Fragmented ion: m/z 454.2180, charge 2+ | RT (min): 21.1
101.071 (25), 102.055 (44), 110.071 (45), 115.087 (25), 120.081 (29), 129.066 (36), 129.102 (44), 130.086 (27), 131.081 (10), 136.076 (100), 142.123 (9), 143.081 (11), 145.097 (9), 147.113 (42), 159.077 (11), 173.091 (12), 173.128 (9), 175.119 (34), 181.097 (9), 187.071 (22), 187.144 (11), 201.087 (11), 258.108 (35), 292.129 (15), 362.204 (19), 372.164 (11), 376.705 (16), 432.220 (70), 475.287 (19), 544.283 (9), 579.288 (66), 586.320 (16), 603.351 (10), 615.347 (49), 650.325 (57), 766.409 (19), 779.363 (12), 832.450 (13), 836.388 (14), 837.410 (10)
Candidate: AGEAFGAER
Conf.: almost certain
Modified residues: none; Theoretical neutral mass: 906.4195 Da; Matched intensity: 41%; From protein: 16S rRNA (cytosine(967)-C(5))-methyltransferase (rsmB, A0AAP4DJH3); Location: 314-322; Taxon: Bacillus amyloliquefaciens
Matched peaks:
101.071 25 a2
102.055 44 imm. E
110.071 45 ?
115.087 25 ?
120.081 29 imm. F
129.066 36 b2
129.102 44 ?
130.086 27 ?
131.081 10 ?
136.076 100 ?
142.123 9 ?
143.081 11 ?
145.097 9 ?
147.113 42 ?
159.077 11 ?
173.091 12 ?
173.128 9 ?
175.119 34 y1
181.097 9 ?
187.071 22 ?
187.144 11 ?
201.087 11 ?
258.108 35 b3
292.129 15 ?
362.204 19 ?
372.164 11 ?
376.705 16 ?
432.220 70 y4
475.287 19 ?
544.283 9 ?
579.288 66 y5
586.320 16 ?
603.351 10 ?
615.347 49 ?
650.325 57 y6
766.409 19 ?
779.363 12 y7
832.450 13 ?
836.388 14 y8
837.410 10 ?

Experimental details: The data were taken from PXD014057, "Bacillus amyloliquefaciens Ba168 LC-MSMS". Sample organism: Bacillus amyloliquefaciens. Shotgun proteomic profiling of the secreted proteins of the biocontrol strain Bacillus amyloliquefaciens Ba168 to identify antimicrobial proteins active against apple blue mold (Penicillium expansum). A single culture supernatant protein sample was analysed; no comparative groups. The peptides result from digestion with trypsin. The peptides were measured on Q Exactive.